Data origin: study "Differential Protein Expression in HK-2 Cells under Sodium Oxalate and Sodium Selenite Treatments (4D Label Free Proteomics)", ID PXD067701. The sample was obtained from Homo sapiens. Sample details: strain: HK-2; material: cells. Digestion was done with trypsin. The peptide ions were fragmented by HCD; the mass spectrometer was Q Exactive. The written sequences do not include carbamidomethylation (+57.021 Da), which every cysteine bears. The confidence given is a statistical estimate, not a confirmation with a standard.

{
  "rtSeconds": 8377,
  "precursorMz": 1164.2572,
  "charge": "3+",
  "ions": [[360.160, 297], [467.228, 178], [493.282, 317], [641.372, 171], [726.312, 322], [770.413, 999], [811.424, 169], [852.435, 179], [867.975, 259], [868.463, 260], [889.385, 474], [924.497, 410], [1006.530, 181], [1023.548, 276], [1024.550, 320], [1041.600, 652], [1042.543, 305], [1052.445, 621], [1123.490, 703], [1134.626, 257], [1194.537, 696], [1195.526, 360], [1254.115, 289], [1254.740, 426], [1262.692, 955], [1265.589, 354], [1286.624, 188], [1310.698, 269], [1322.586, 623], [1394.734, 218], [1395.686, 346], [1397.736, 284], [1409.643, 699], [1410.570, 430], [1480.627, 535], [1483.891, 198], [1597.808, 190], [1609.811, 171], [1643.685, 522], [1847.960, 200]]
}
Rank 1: RELELEPGPLQPFDLLYASGAAAYYSGDYER
Assignment confidence: very likely
Alternative assignments: nothing close
PTMs: none
Molecular formula: C159H232N38O51
Monoisotopic mass: 3489.6729 Da
Precursor error: +22.0 ppm
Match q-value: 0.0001
Protein match: Prolyl 3-hydroxylase 2 (P3H2, Q8IVL5)
Taxon: Homo sapiens
Fragment assignments:
770.41	b(6)
1262.69	b(11)
1123.49	y(9)
1194.54	y(10)
1322.59	y(12)
1052.45	y(8)
1480.63	y(14)
1643.69	y(15)
889.39	y(7)
924.50	b(8)
726.31	y(6)
493.28	int(PGPLQ)
360.16	int(PFD)
867.98	b(15)++
1134.63	b(10)
1847.96	b(16)
467.23	y(3)
641.37	b(5)
811.42	b(14)++